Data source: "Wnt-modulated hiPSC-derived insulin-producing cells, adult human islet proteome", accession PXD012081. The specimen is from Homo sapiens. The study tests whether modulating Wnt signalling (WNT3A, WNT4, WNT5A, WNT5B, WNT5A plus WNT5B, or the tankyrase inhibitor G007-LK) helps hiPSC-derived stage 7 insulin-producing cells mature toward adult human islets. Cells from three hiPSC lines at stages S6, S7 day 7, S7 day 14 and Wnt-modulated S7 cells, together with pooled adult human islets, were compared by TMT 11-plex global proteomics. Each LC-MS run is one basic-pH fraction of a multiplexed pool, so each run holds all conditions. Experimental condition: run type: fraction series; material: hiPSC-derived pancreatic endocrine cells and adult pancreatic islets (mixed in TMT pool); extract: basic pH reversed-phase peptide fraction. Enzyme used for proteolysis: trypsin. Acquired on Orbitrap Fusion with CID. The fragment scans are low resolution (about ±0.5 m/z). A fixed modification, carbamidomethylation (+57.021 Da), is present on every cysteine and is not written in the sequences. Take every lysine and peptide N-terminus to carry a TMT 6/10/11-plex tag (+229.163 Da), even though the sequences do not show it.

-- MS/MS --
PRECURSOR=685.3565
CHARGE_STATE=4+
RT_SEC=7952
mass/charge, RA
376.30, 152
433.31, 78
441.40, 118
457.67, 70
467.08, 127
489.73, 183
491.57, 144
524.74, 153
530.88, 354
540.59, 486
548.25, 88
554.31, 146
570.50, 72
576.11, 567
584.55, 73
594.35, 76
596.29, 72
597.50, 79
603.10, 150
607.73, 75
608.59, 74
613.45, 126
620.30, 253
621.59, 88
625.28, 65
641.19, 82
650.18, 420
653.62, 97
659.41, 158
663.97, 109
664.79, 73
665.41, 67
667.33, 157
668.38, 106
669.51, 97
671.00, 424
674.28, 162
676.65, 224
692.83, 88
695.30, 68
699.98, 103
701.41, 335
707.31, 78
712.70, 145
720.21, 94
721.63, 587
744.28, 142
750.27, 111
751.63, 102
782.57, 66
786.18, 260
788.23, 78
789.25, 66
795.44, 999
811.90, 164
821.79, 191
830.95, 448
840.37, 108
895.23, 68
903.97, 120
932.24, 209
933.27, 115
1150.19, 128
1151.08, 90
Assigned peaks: 376.30 y1 | 620.30 y3 | 613.45 y6^2 | 721.63 y8^2 | 903.97 y11^2 | 570.50 b3 | 576.11 b8^2 | 699.98 b10^2
Best match: LLNCSDFAFTDM[+15.9949]TKEDK [firm, 99%]
Elemental formula: C111[13C]12H195N24[15N]3O38S2; Monoisotopic mass: 2737.3911 Da; Mass error: +2.1 ppm; Taxon: Homo sapiens